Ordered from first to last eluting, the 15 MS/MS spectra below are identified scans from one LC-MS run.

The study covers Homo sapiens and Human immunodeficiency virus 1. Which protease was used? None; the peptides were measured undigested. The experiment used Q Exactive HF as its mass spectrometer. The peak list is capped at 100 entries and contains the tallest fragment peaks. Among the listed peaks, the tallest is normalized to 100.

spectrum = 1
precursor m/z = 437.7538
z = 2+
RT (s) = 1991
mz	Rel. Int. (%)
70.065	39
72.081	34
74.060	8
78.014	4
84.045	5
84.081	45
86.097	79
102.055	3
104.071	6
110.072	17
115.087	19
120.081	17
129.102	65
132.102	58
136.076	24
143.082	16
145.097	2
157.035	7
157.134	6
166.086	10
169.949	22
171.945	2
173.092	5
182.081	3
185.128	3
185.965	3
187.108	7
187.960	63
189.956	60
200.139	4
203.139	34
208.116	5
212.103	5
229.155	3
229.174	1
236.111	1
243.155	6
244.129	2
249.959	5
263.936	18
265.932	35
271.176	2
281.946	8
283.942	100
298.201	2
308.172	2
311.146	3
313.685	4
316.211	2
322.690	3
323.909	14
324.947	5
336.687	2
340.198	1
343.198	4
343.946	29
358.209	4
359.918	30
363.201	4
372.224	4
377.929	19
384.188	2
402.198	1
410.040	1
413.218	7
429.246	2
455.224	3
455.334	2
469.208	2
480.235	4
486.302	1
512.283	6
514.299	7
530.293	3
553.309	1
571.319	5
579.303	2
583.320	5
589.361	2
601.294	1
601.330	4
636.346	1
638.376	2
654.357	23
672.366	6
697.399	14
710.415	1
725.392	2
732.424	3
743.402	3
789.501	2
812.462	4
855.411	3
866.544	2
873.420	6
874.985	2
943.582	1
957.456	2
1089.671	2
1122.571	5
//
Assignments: 72.08 immonium V, 74.06 immonium T, 84.08 immonium K-NH3, 86.10 immonium L/I, 115.09 a2, 132.10 y1, 143.08 b2, 185.13 y2-H2O, 203.14 y2, 208.12 b5++, 244.13 internal SGV, 271.18 b3, 336.69 b8++, 340.20 b4-H2O, 343.20 y4-H2O, 358.21 b4, 363.20 b9-H2O++, 372.22 internal KSGV, 486.30 a6, 514.30 b6, 553.31 b7-H2O, 571.32 b7, 654.36 b8-H2O, 672.37 b8, 725.39 b9-H2O, 732.42 y8, 743.40 b9
Suggested sequence: AAKSGVGTAL, probability 99%
Precursor mass error: +1.2 ppm

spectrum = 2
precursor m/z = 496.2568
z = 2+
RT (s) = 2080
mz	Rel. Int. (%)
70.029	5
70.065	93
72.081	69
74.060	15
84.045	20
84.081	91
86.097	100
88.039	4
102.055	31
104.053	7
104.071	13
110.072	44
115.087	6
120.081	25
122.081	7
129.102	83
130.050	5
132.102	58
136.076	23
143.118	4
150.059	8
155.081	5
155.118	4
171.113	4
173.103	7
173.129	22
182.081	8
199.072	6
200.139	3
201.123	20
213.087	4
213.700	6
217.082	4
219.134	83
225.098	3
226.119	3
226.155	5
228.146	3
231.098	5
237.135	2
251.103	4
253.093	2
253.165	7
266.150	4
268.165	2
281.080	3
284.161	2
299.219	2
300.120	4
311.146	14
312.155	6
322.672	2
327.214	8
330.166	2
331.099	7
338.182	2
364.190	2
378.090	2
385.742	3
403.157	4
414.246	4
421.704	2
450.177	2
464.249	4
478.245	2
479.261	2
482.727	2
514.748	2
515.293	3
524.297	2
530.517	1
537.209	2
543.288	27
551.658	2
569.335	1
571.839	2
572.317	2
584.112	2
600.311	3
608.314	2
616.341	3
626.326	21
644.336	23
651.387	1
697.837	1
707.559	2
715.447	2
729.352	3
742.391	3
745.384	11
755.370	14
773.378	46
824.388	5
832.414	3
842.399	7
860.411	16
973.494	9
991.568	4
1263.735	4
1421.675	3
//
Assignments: 72.08 immonium V, 74.06 immonium T, 84.05 immonium E-H2O, 86.10 immonium L/I, 102.06 immonium E, 132.10 y1, 143.12 internal AV-CO, 171.11 internal AV, 199.07 internal SE-H2O, 201.12 y2-H2O, 213.09 internal ET-H2O, 217.08 internal SE, 219.13 y2, 228.15 b2, 231.10 internal ET, 299.22 a3, 322.67 b6++, 327.21 b3, 330.17 y3-H2O, 414.25 b4, 421.70 b8-H2O++, 515.29 a5, 543.29 b5, 616.34 a6, 626.33 b6-H2O, 644.34 b6, 745.38 a7, 755.37 b7-H2O, 773.38 b7, 832.41 a8, 842.40 b8-H2O, 860.41 b8
Suggested sequence: RAVSETESL, probability 99%
Precursor mass error: +0.9 ppm

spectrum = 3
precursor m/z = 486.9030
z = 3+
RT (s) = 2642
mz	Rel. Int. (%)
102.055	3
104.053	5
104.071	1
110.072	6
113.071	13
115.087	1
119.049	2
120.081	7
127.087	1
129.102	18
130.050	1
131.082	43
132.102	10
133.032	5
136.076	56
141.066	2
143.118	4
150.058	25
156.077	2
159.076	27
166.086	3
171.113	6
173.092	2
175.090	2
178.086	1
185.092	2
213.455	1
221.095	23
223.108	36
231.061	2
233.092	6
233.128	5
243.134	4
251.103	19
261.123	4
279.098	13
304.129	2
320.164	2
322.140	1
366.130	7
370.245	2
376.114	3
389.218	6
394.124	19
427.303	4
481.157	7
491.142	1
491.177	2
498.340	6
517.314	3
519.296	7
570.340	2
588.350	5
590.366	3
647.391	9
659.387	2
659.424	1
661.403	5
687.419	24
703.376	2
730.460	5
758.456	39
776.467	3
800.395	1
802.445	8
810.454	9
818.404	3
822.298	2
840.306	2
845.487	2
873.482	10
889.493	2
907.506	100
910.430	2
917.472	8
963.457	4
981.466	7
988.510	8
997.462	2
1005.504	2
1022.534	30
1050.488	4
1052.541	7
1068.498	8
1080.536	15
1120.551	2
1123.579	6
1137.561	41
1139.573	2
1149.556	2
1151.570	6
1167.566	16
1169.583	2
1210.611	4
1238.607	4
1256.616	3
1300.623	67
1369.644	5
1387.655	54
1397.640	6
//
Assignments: 104.05 immonium M, 131.08 a2, 136.08 immonium Y, 141.07 b2-H2O, 143.12 internal AV-CO, 150.06 y1, 159.08 b2, 171.11 internal AV, 221.10 y2, 223.11 internal SY-CO, 231.06 internal DD, 233.09 internal SY-H2O, 233.13 internal PY-CO, 251.10 internal SY, 261.12 internal PY, 279.10 internal YD, 304.13 b3-H2O, 320.16 y3, 322.14 b3, 366.13 internal SYD, 370.25 internal KAVA, 389.22 internal PYK, 394.12 internal YDD, 427.30 internal KKAV, 481.16 internal SYDD, 491.18 internal YDDP, 517.31 internal PYKK, 519.30 y5, 588.35 internal PYKKA, 647.39 y6, 687.42 internal PYKKAV, 810.45 y7, 907.51 y8, 1005.50 y9-NH3, 1022.53 y9, 1050.49 b9-H2O, 1068.50 b9, 1137.56 y10, 1210.61 a11, 1238.61 b11, 1300.62 y11, 1369.64 y12-H2O, 1387.66 y12
Suggested sequence: ASYDDPYKKAVAM, probability 99%
Precursor mass error: +0.8 ppm

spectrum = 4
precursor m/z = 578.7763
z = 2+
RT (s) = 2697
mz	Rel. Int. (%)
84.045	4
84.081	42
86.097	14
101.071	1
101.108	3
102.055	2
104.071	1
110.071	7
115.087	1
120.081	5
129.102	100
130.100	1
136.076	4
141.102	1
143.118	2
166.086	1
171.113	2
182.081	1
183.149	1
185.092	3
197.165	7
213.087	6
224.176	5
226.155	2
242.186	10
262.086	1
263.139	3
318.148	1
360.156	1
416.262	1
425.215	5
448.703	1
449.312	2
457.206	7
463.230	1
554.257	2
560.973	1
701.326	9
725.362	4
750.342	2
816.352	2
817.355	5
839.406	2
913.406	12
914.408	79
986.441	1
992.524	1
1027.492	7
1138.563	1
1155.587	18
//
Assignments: 84.05 immonium E-H2O, 102.06 immonium E, 110.07 immonium H, 120.08 immonium F, 143.12 a2, 166.09 y1, 171.11 b2, 263.14 y2, 318.15 b3, 725.36 y6, 839.41 y7, 986.44 y8
Suggested sequence: VAM[Oxidation]NPVEHPF, probability 90%
Precursor mass error: -0.2 ppm
Probably mixed in: KLPDFESRY, 2+, precursor 577.80. Ions: 182.08 y1, 242.19 b2, 425.22 y3, 554.26 y4, 701.33 y5, 816.35 y6, 913.41 y7

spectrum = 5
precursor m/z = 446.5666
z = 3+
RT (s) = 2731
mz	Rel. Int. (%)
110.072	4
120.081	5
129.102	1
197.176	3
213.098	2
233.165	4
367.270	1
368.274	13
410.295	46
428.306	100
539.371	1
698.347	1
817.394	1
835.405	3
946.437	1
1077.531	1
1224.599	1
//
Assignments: 110.07 immonium H, 120.08 immonium F, 213.10 y2, 233.17 a2, 698.35 y7, 817.39 y8-H2O, 835.41 y8, 946.44 y9-H2O, 1077.53 y10, 1224.60 y11
Suggested sequence: LFIEHSVEVAHG, probability 90%
Precursor mass error: +0.3 ppm

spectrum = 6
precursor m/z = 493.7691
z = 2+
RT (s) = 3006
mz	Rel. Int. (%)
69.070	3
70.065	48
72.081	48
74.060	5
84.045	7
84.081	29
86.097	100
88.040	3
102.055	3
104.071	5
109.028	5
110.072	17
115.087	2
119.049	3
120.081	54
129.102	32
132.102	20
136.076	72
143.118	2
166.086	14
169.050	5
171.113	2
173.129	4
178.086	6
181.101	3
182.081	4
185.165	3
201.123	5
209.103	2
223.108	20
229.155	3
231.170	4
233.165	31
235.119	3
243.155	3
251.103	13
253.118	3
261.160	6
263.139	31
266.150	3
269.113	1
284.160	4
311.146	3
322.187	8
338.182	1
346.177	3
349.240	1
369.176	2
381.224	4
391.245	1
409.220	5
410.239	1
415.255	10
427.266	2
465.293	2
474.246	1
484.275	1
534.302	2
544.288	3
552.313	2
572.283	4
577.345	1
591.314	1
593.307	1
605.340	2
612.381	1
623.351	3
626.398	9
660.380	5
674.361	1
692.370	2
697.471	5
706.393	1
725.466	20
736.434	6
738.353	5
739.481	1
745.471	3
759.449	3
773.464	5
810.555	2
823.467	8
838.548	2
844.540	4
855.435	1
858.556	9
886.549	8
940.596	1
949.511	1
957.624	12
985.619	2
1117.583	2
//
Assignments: 70.07 immonium P, 72.08 immonium V, 86.10 immonium L/I, 110.07 immonium H, 132.10 y1, 136.08 immonium Y, 173.13 internal SI-CO, 201.12 internal SI, 209.10 internal AH, 223.11 a2, 231.17 y2, 235.12 internal HP, 251.10 b2, 266.15 internal PSV-H2O, 284.16 internal PSV, 322.19 internal IAH, 346.18 b3-H2O, 409.22 internal SIAH, 415.26 y4, 534.30 y5-H2O, 544.29 a5, 552.31 y5, 572.28 b5, 605.34 y6-H2O, 623.35 y6, 736.43 y7, 738.35 b7-H2O, 823.47 y8, 855.44 b8
Suggested sequence: YSIAHPSVI, probability 99%
Precursor mass error: +0.4 ppm

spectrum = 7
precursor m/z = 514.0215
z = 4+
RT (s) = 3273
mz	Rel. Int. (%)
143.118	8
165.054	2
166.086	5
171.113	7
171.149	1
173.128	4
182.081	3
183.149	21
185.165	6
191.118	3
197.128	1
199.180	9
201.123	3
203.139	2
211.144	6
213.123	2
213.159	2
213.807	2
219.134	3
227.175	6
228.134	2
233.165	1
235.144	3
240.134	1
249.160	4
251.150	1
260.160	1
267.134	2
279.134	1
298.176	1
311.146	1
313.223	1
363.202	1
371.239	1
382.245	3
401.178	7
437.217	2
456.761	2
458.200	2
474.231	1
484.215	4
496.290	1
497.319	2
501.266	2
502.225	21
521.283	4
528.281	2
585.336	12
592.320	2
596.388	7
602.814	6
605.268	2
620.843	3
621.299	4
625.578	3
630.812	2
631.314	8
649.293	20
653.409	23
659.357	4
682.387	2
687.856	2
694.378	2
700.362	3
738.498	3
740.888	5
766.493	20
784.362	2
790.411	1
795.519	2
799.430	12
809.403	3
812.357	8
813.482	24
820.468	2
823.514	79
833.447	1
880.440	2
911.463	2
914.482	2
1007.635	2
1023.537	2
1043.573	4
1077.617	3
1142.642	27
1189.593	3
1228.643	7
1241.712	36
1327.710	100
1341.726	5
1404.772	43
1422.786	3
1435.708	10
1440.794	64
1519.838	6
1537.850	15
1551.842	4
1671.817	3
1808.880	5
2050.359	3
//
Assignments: 227.18 y2-H2O, 240.13 y4-H2O++, 382.25 y3, 401.18 b3, 474.23 a4, 484.22 b4-H2O, 502.23 b4, 621.30 a5, 649.29 b5, 694.38 y11-NH3++, 784.36 a6, 812.36 b6, 1043.57 y8, 1142.64 y9, 1241.71 y10, 1404.77 y11, 1551.84 y12, 1671.82 b13, 1808.88 b14
Suggested sequence: REDTFYVVSFRRDHLL, probability 99%
Precursor mass error: +1.4 ppm

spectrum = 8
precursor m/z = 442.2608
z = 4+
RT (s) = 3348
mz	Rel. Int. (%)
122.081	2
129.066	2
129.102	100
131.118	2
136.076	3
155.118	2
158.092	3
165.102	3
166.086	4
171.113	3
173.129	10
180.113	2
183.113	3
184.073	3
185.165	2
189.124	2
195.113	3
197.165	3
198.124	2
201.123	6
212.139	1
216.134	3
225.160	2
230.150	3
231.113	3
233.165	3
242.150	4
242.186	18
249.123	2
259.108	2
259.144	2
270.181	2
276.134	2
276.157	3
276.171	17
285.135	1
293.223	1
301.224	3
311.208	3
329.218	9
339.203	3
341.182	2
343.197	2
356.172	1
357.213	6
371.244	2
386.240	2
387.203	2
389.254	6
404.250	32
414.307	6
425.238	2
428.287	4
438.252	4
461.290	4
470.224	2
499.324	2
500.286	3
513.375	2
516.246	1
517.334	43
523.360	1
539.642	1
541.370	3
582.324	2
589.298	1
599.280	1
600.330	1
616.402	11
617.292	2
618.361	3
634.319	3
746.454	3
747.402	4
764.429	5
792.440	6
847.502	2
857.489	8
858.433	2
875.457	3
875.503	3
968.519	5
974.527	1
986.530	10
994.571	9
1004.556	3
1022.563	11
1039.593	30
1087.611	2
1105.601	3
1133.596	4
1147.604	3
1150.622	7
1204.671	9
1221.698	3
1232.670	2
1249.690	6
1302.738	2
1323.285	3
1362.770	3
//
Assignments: 171.11 y2-H2O, 189.12 y2, 259.14 b2-NH3, 276.16 y3, 276.17 b2, 311.21 internal LKS-H2O, 329.22 internal LKS, 343.20 internal LQT, 371.24 b3-H2O, 386.24 y4-H2O, 389.25 b3, 404.25 y4, 428.29 internal VLKS, 438.25 b7++, 499.32 y5-H2O, 500.29 b4-NH3, 517.33 y5, 616.40 y6, 618.36 b5, 746.45 b6, 847.50 a7, 857.49 b7-H2O, 875.50 b7, 994.57 a8, 1004.56 b8-H2O, 1022.56 b8, 1133.60 b9-NH3, 1150.62 b9, 1221.70 a10, 1232.67 b10-NH3, 1249.69 b10, 1362.77 b11
Suggested sequence: FKLQTKEFQVLKSLG, probability 99%
Precursor mass error: +0.2 ppm

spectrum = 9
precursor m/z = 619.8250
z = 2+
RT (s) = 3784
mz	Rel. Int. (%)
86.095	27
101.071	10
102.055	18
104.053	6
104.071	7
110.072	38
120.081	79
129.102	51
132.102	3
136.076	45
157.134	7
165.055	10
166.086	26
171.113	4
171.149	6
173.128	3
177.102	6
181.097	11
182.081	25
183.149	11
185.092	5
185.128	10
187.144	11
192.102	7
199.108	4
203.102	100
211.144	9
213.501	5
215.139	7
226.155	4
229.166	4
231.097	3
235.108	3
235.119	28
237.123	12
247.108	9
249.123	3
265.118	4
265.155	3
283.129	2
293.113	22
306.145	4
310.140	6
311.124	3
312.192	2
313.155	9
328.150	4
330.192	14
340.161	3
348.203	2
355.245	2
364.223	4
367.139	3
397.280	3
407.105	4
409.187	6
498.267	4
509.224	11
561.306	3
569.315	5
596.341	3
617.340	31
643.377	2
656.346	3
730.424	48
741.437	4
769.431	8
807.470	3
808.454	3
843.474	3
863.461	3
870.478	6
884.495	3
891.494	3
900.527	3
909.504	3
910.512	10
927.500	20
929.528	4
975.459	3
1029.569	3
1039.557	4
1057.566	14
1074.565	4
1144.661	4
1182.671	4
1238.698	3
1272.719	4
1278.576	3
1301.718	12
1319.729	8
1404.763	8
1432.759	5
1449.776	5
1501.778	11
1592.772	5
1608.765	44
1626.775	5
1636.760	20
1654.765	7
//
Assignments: 86.10 immonium L/I, 102.06 immonium E, 120.08 immonium F, 136.08 immonium Y, 171.15 a2, 182.08 y1, 293.11 y2-H2O, 310.14 internal PTE-H2O, 311.12 y2, 312.19 internal LPT, 328.15 internal PTE, 355.25 b3, 509.22 y4, 617.34 b5, 730.42 b6, 910.51 b8-H2O, 1029.57 a9, 1039.56 b9-H2O, 1057.57 b9
Suggested sequence: VVRFDLPTEY, probability 99%
Precursor mass error: +0.9 ppm

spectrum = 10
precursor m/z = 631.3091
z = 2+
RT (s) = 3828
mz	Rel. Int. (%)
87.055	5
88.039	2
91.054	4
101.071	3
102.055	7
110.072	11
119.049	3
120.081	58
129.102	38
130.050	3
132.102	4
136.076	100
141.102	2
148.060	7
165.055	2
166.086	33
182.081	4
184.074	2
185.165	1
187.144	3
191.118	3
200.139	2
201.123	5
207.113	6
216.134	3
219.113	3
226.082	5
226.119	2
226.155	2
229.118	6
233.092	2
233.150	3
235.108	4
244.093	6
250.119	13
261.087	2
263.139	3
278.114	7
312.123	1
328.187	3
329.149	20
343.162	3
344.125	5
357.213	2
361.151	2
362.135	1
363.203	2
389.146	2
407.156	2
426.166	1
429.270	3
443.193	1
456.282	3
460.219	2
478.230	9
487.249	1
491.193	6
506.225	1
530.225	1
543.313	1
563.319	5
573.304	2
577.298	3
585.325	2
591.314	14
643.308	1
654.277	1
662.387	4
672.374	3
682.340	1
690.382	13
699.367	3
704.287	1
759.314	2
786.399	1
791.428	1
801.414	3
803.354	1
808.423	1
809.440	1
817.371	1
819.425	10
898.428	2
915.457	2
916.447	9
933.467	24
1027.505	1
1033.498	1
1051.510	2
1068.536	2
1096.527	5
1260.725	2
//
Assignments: 87.06 immonium N, 88.04 immonium D, 102.06 immonium E, 120.08 immonium F, 136.08 immonium Y, 166.09 y1, 201.12 internal DI-CO, 207.11 a2, 216.13 internal SK, 226.08 internal EN-H2O, 229.12 internal DI, 235.11 b2, 244.09 internal EN, 250.12 internal NY-CO, 278.11 internal NY, 328.19 internal DIV, 329.15 y2, 343.16 internal VEN, 357.21 internal KDI, 363.20 b3, 389.15 internal ENY-H2O, 407.16 internal ENY, 426.17 y3-NH3, 443.19 y3, 456.28 internal KDIV, 460.22 b4-H2O, 478.23 b4, 506.23 internal VENY, 563.32 a5, 573.30 b5-H2O, 591.31 b5, 654.28 y5-NH3, 662.39 a6, 672.37 b6-H2O, 690.38 b6, 791.43 a7, 801.41 b7-H2O, 819.43 b7, 915.46 b8-H2O, 916.45 b8-NH3, 933.47 b8, 1027.51 y8, 1068.54 a9, 1096.53 b9
Suggested sequence: FSKDIVENYF, probability 99%
Precursor mass error: +0.8 ppm

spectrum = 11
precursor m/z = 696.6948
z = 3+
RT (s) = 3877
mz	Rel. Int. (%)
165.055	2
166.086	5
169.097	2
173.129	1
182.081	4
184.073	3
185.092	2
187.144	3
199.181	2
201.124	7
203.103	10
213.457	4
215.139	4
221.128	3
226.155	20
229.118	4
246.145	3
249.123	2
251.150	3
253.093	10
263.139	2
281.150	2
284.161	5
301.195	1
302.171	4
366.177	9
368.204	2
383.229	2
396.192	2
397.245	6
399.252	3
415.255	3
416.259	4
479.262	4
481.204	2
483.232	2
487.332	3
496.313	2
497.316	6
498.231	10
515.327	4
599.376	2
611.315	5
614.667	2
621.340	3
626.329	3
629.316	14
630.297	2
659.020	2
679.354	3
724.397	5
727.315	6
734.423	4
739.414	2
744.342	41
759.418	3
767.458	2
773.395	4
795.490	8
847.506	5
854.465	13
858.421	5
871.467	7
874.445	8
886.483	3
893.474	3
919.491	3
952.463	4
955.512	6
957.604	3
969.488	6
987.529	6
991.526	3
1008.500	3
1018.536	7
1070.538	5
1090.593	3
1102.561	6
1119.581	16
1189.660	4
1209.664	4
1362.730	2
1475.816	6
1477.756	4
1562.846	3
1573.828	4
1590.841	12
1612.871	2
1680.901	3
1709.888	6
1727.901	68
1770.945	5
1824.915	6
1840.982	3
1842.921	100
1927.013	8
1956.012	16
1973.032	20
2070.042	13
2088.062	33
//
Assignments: 185.09 a2, 221.13 internal TF-CO, 226.16 internal PK, 229.12 y2-NH3, 246.15 y2, 249.12 internal TF, 251.15 internal LH, 253.09 internal HD, 366.18 internal LHD, 368.20 internal PNR, 396.19 internal TFF, 479.26 internal ILHD, 481.20 y4-NH3, 483.23 b4, 498.23 y4, 611.32 y5, 621.34 internal PKTFF, 629.32 internal PNRFN, 630.30 b5, 724.40 y6, 727.32 b6-NH3, 734.42 internal PKTFFI, 744.34 b6, 871.47 y7, 952.46 b8-NH3, 969.49 b8, 1018.54 y8, 1070.54 b9, 1102.56 y9-NH3, 1119.58 y9, 1477.76 b12, 1562.85 a13, 1573.83 b13-NH3, 1590.84 b13, 1709.89 b14-H2O, 1727.90 b14, 1824.92 b15-H2O, 1842.92 b15, 1956.01 b16, 1973.03 y16, 2088.06 precursor
Suggested sequence: DPNRFNPKTFFILHDIN, probability 99%
Precursor mass error: +1.8 ppm

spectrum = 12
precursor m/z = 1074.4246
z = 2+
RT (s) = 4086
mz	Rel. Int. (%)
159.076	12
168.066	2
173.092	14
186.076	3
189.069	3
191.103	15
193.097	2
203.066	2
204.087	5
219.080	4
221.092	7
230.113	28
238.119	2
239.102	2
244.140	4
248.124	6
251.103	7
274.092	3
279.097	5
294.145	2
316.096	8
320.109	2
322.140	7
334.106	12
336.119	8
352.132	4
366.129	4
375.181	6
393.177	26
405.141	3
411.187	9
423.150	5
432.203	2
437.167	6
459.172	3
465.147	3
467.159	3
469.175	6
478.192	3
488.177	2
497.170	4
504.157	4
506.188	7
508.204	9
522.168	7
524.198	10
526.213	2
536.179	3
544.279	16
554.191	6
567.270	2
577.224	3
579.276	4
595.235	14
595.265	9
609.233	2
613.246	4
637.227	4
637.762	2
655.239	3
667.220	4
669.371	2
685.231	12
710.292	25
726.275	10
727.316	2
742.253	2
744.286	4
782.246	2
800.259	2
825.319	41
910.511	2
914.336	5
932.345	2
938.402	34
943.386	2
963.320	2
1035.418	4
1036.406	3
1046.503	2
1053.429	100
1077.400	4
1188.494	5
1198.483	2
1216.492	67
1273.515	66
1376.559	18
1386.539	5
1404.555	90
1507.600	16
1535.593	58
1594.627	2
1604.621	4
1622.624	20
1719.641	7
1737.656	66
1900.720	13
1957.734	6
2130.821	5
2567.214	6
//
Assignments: 159.08 internal GT, 173.09 y2-H2O, 189.07 internal MG, 191.10 y2, 193.10 internal GY-CO, 203.07 internal SD, 219.08 internal SM, 221.09 internal GY, 230.11 y3-H2O, 244.14 b2, 248.12 y3, 251.10 internal YD-CO, 279.10 internal YD, 316.10 internal MSD-H2O, 320.11 internal GMM, 322.14 internal YGT, 334.11 internal MSD, 336.12 internal GYD, 352.13 internal MGY, 366.13 internal SDY, 375.18 b3, 393.18 y4-H2O, 411.19 y4, 423.15 internal SDYG, 432.20 b4, 437.17 internal DYGT, 459.17 internal DDLD, 465.15 internal MMSD, 467.16 internal MGYD, 497.17 internal MSDY, 508.20 y5-H2O, 526.21 y5, 567.27 a5, 595.24 y6-H2O, 595.27 b5, 613.25 y6, 710.29 b6, 726.28 y7-H2O, 744.29 y7, 825.32 b7, 914.34 y9-H2O, 932.35 y9, 938.40 b8, 1035.42 b9-H2O, 1036.41 b9-NH3, 1053.43 b9, 1077.40 y10-H2O, 1188.49 a10, 1198.48 b10-H2O, 1216.49 b10, 1273.52 b11, 1376.56 a12, 1386.54 b12-H2O, 1404.56 b12, 1507.60 a13, 1535.59 b13, 1594.63 a14, 1604.62 b14-H2O, 1622.62 b14, 1719.64 b15-H2O, 1737.66 b15, 1900.72 b16, 1957.73 b17
Suggested sequence: RSMGYDDLDYGMMSDYGTA, probability 99%
Precursor mass error: +3.0 ppm

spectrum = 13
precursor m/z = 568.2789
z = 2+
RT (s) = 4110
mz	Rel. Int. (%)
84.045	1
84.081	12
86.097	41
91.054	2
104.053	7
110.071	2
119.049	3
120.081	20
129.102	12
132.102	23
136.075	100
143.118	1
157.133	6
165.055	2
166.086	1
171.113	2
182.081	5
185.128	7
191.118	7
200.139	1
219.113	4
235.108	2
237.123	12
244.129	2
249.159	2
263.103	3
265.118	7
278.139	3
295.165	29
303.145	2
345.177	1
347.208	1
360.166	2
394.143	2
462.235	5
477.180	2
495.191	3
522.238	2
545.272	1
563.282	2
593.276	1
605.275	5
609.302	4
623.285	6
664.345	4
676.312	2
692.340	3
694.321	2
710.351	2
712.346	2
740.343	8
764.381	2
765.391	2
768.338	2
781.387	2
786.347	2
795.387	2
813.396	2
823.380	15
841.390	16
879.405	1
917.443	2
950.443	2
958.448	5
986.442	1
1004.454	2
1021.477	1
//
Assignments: 84.08 immonium K-NH3, 86.10 immonium L/I, 104.05 immonium M, 120.08 immonium F, 132.10 y1, 136.08 immonium Y, 191.12 a2, 200.14 internal AK, 219.11 b2, 235.11 internal DF-CO, 237.12 internal TY-CO, 244.13 internal KD, 263.10 internal DF, 265.12 internal TY, 295.17 y2, 347.21 b3, 394.14 internal DFM, 462.24 b4, 495.19 internal DFMT, 522.24 internal KDFM, 609.30 b5, 712.35 a6, 740.34 b6, 813.40 a7, 823.38 b7-H2O, 841.39 b7, 917.44 y7, 986.44 b8-H2O, 1004.45 b8
Suggested sequence: FAKDFMTYL, probability 99%
Precursor mass error: +1.1 ppm

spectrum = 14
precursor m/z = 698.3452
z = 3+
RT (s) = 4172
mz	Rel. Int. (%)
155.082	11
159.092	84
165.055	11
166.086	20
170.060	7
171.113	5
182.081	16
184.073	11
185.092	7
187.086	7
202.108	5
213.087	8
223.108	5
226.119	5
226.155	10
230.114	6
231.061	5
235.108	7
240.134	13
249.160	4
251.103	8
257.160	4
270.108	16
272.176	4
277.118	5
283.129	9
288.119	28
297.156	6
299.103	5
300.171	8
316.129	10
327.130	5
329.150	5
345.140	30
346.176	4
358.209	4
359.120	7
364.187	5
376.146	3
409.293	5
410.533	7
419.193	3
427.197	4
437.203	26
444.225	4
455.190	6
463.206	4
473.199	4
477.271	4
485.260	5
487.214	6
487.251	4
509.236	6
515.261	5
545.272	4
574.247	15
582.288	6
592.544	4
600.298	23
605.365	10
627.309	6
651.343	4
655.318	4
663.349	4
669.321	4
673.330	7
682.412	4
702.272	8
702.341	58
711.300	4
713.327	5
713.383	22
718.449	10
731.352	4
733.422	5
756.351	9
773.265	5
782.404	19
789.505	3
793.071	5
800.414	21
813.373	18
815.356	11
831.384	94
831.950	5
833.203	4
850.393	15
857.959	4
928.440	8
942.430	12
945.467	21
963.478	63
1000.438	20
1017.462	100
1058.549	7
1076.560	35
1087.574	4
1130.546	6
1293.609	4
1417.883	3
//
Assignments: 155.08 internal GP, 159.09 immonium W, 185.09 internal PD-CO, 213.09 internal PD, 223.11 internal SY-CO, 230.11 internal TQ, 231.06 b2, 235.11 b4-H2O++, 251.10 internal SY, 257.16 internal QK, 270.11 y3-H2O, 272.18 internal LW-CO, 288.12 y3, 300.17 internal LW, 316.13 internal WE, 327.13 y4-H2O, 345.14 y4, 346.18 internal ISY-H2O, 358.21 internal KTQ, 359.12 b3, 364.19 internal ISY, 444.23 internal WEK, 455.19 y5-H2O, 473.20 y5, 477.27 internal IISY, 487.21 b4, 487.25 internal EKTQ, 509.24 y9++, 545.27 internal WEKT, 574.25 y6, 582.29 b5-H2O, 600.30 b5, 702.34 y7, 713.38 b6, 782.40 b7-H2O, 800.41 b7, 813.37 y8-H2O, 831.38 y8, 945.47 b8-H2O, 963.48 b8, 1000.44 y9-NH3, 1017.46 y9, 1058.55 b9-H2O, 1076.56 b9, 1130.55 y10, 1293.61 y11
Suggested sequence: DDQKIISYLWEKTQGPDG, probability 99%
Precursor mass error: +1.2 ppm

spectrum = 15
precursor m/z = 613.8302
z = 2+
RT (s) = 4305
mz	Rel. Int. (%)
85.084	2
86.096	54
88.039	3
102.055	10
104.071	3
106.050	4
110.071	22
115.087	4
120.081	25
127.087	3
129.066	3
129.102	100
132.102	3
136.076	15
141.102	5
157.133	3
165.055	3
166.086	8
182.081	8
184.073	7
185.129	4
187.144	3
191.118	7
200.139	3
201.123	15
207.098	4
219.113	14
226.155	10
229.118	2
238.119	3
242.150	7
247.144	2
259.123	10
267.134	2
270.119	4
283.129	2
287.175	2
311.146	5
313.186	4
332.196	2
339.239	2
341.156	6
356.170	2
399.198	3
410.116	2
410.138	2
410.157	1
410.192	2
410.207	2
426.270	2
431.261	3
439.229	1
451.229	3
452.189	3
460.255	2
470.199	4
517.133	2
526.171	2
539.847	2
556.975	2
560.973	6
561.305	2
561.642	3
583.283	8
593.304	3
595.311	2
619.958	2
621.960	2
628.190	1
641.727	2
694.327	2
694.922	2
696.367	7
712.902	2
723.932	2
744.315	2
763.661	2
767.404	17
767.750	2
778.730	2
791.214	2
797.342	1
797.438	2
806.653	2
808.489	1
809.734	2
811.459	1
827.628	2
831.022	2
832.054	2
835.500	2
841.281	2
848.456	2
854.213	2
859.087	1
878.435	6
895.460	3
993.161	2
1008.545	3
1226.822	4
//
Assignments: 86.10 immonium L/I, 102.06 immonium E, 110.07 immonium H, 120.08 immonium F, 191.12 a2, 219.11 b2, 270.12 y3, 313.19 internal AIQ, 332.20 b3, 341.16 y4, 426.27 internal IQAL, 439.23 y9-H2O++, 452.19 y5-H2O, 460.26 b4, 470.20 y5, 583.28 y6, 696.37 y7, 767.40 y8, 878.44 y9-NH3, 895.46 y9, 1008.55 y10
Suggested sequence: FAIQALLEAGGH, probability 99%
Precursor mass error: +0.3 ppm